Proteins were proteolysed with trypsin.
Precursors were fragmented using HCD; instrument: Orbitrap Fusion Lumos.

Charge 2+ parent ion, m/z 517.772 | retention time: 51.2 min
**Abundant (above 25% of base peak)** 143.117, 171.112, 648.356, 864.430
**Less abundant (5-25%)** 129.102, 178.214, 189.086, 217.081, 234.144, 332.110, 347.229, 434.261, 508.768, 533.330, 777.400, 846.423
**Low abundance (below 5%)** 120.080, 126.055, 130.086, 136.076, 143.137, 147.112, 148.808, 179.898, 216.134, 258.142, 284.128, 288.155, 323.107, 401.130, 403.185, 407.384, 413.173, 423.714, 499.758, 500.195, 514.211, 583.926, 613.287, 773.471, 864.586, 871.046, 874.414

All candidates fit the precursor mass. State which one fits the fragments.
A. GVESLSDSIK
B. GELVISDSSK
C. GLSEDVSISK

Option C: GLSEDVSISK. b and y ions that find a matching peak: 2 for A, 2 for B and 10 for C.

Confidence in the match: almost certain
Peaks accounted for: 864.430 = y8; 143.117 = a2; 648.356 = y6; 171.112 = b2; 777.400 = y7; 434.261 = y4; 234.144 = y2; 533.330 = y5; 217.081 = SE internal; 189.086 = SE-CO internal; 508.768 = precursor-H2O(2+); 332.110 = SED internal; 129.102 = y1-H2O; 347.229 = y3; 846.423 = y8-H2O; 258.142 = b3; 147.112 = y1; 423.714 = y8-H2O(2+); 216.134 = y2-H2O; 130.086 = y1-NH3; 288.155 = SIS internal